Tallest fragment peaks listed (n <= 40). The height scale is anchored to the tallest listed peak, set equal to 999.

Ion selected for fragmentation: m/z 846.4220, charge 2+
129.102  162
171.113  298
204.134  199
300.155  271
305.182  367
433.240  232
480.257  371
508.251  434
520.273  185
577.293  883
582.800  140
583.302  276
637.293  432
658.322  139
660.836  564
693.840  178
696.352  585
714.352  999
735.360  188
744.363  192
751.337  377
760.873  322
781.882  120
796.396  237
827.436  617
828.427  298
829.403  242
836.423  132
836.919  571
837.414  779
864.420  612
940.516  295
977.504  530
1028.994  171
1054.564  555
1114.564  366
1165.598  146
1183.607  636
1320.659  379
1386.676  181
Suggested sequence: VAEAHENIIHGSGATGK isolated at M+1 0.90
Calculated mass: 1689.8434 Da
Bonds covered: 15 of 16
Source protein: Quinone oxidoreductase (CRYZ, Q08257)
Position in protein: 308-324
Taxon: Homo sapiens
Precursor neutral mass: 1690.829 Da (M+1 peak)
Residues whose order the peaks leave open: G16-K17
Peak annotations:
129.102  162 <y(1)-H2O>
171.113  298 <b(2)>
204.134  199 <y(2)>
300.155  271 <b(3)>
305.182  367 <y(3)>
433.240  232 <y(5)>
480.257  371 <a(5)>
508.251  434 <b(5)>
520.273  185 <y(6)>
577.293  883 <y(7)>
582.800  140 <unassigned>
583.302  276 <y(12)-H2O 2+>
637.293  432 <b(6)>
658.322  139 <b(13) 2+>
660.836  564 <y(13) 2+>
693.840  178 <b(14) 2+>
696.352  585 <y(14) 2+>
714.352  999 <y(8)>
735.360  188 <b(15)-H2O 2+>
744.363  192 <b(15) 2+>
751.337  377 <b(7)>
760.873  322 <y(15) 2+>
781.882  120 <unassigned>
796.396  237 <y(16) 2+>
827.436  617 <y(9)>
828.427  298 <unassigned>
829.403  242 <unassigned>
836.423  132 <a(8)>
836.919  571 <precursor-H2O 2+>
837.414  779 <precursor-NH3 2+>
864.420  612 <b(8)>
940.516  295 <y(10)>
977.504  530 <b(9)>
1028.994  171 <unassigned>
1054.564  555 <y(11)>
1114.564  366 <b(10)>
1165.598  146 <y(12)-H2O>
1183.607  636 <y(12)>
1320.659  379 <y(13)>
1386.676  181 <b(14)>

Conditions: Material from Homo sapiens was analysed. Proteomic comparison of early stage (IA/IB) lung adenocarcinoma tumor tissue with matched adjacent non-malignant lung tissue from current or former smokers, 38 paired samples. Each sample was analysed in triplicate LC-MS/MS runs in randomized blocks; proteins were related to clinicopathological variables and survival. Recorded for this sample: material: lung tissue; clinical group: lung adenocarcinoma tumor; method: nanoLC-MS/MS, Q Exactive Plus, data-dependent, label-free. Digest: trypsin. Spectra were acquired by HCD fragmentation.